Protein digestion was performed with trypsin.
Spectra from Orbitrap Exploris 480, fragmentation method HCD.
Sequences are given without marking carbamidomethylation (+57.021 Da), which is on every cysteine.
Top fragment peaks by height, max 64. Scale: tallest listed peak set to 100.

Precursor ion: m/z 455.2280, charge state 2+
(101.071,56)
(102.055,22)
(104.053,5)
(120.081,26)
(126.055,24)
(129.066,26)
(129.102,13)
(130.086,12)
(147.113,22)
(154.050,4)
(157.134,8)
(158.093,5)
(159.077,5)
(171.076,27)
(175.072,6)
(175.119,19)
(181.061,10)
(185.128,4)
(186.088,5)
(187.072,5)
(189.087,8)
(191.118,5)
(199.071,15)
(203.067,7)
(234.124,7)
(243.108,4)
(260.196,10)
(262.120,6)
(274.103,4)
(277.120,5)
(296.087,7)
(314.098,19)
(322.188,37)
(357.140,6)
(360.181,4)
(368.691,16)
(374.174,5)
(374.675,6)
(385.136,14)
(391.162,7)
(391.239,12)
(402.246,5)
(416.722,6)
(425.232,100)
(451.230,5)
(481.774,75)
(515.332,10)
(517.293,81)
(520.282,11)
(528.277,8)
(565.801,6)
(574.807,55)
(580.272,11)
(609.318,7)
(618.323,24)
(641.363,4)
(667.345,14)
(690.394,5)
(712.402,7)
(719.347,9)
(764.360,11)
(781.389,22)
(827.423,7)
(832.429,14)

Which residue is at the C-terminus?
Lysine [K].

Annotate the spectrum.
m/z 147.113: y1
m/z 260.196: y2
m/z 391.239: y3
m/z 520.282: y4
m/z 667.345: y5
m/z 781.389: y6
m/z 129.066: b2
m/z 243.108: b3
m/z 129.102: y1-H2O
m/z 130.086: y1-NH3
m/z 764.360: y6-NH3
m/z 101.071: a2
m/z 374.174: internal-EML
m/z 391.162: internal-NFE
m/z 102.055: imm. E
m/z 104.053: imm. M
m/z 120.081: imm. F

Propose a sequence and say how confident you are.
{"GANFEMLK": "very strong, 99%"}

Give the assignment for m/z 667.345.
What appears at m/z 667.345 is y5, namely the last 5 residues (FEMLK), charge 1+.